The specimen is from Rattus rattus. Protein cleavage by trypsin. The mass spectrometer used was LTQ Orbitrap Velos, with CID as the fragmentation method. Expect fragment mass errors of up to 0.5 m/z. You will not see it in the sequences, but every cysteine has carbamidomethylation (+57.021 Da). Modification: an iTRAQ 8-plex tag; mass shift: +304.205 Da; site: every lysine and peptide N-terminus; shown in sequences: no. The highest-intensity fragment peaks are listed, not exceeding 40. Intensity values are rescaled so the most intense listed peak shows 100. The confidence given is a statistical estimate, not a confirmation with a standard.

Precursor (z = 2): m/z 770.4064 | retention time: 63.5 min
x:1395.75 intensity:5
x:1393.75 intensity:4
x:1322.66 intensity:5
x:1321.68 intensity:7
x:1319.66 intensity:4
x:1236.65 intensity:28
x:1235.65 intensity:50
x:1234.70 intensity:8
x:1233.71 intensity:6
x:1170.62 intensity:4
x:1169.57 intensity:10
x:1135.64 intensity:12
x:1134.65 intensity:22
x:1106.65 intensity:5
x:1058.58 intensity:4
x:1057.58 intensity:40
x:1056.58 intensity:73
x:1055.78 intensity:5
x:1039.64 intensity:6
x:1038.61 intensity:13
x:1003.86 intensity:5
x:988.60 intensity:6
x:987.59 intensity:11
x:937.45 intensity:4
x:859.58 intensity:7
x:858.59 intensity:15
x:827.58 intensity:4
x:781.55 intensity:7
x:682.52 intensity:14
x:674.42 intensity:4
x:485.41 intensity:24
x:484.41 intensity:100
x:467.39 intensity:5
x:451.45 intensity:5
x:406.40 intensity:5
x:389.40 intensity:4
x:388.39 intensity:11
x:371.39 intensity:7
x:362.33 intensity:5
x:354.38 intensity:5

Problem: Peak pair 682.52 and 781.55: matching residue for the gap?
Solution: The two peaks differ by 99.03; this matches valine (V), residue mass 99.07.

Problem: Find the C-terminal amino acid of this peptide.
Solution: R = arginine.

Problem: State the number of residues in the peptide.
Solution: 10 residues long.

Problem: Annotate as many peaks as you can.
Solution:
mz,ion
354.38,y3-NH3+
371.39,y3+
406.40,b1+
467.39,y4-NH3+
484.41,y4+
485.41,y4+ iso1
682.52,b3+
781.55,b4+
858.59,y7+
859.58,y7+ iso1
987.59,y8+
988.60,y8+ iso1
1038.61,b6-H2O+
1039.64,b6-H2O+ iso1
1056.58,b6+
1057.58,b6+ iso1
1134.65,y9+
1135.64,y9+ iso1
1169.57,b7+
1170.62,b7+ iso1

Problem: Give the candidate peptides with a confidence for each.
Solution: {"TFEVCDLPVR": "very strong, 99%"}